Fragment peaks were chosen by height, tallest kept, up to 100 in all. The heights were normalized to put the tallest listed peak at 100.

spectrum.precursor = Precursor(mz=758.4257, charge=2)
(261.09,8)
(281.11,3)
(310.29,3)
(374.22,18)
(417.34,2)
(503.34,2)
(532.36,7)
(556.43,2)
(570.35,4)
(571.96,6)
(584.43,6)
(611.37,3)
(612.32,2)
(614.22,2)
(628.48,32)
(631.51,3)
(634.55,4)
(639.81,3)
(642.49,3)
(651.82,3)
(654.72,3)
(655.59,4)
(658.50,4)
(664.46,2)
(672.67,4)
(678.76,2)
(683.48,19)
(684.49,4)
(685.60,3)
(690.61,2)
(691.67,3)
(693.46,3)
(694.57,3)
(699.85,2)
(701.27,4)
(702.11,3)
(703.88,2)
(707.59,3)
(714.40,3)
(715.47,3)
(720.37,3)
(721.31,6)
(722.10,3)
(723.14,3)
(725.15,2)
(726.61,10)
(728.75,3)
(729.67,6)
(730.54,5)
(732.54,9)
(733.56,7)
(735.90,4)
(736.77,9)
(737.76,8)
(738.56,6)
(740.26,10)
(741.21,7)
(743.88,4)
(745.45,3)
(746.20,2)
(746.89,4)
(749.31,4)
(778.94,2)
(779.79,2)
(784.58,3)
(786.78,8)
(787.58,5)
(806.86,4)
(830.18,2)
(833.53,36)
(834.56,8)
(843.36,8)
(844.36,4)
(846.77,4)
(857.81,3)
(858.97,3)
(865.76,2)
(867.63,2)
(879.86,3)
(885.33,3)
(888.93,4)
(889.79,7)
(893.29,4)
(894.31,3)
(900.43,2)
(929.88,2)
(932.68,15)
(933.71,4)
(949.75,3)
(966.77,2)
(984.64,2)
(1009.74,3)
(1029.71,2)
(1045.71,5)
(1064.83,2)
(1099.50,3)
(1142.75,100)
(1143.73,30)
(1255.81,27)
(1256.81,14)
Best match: IM[+15.9949]LPLVTTVDEIR
Certainty: high, 99%
Competing matches: none in contention
Precursor error: -0.6 ppm | Share of listed intensity explained: 55% | Backbone bonds with an ion: 9 of 12 | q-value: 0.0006 | From protein: Phosphoenolpyruvate-protein phosphotransferase (SAMN02745229_00590, A0A1M5TQV7) | Protein's organism: Butyrivibrio fibrisolvens | Measured neutral mass: 1514.837 Da | Order taken from the database: I1-M2, E11-R13
Peak assignments: 261.09 -> b2; 374.22 -> b3; 417.34 -> y3; 532.36 -> y4; 556.43 -> a5; 584.43 -> b5; 628.48 -> y11 2+; 631.51 -> y5; 683.48 -> b6; 684.49 -> b6 13C; 732.54 -> y6; 784.58 -> b7; 833.53 -> y7; 834.56 -> y7 13C; 867.63 -> b8-H2O; 932.68 -> y8; 933.71 -> y8 13C; 984.64 -> b9; 1045.71 -> y9; 1142.75 -> y10; 1143.73 -> y10 13C; 1255.81 -> y11; 1256.81 -> y11 13C

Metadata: Experimental condition: medium: YCFA medium. Proteins were digested with trypsin. How were the ions fragmented? By CID. Fragments were measured at unit resolution, so match them within 0.5 m/z.